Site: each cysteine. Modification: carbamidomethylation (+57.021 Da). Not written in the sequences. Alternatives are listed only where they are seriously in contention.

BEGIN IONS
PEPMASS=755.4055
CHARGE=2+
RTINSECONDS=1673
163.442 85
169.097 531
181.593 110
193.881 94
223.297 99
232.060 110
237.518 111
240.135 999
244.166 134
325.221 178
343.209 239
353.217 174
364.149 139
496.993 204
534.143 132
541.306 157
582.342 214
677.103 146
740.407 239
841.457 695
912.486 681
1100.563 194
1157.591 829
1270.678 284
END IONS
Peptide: PAALGSTATASPAAPAR [confident, 99%]
Elemental formula: C64H108N20O22
Monoisotopic mass: 1508.7947 Da
Precursor error: +1.2 ppm
Backbone bonds with an ion: 9 of 16
Protein match: Zinc finger protein 574 (ZNF574, Q6ZN55)
Position in protein: 718-734
Taxon: Homo sapiens
Neutral mass: 1508.796 Da
Stretches of unproven order: P1-A2, S6-T7, A8-T9, P12-A14, P15-R17
Annotated peaks:
343.209: y3
582.342: y6
740.407: y8
912.486: y10
1100.563: y12
1157.591: y13
1270.678: y14
169.097: b2
240.135: b3
353.217: b4
841.457: b10
325.221: a4

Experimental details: Species of origin: Homo sapiens. Note that fragmentation was by HCD.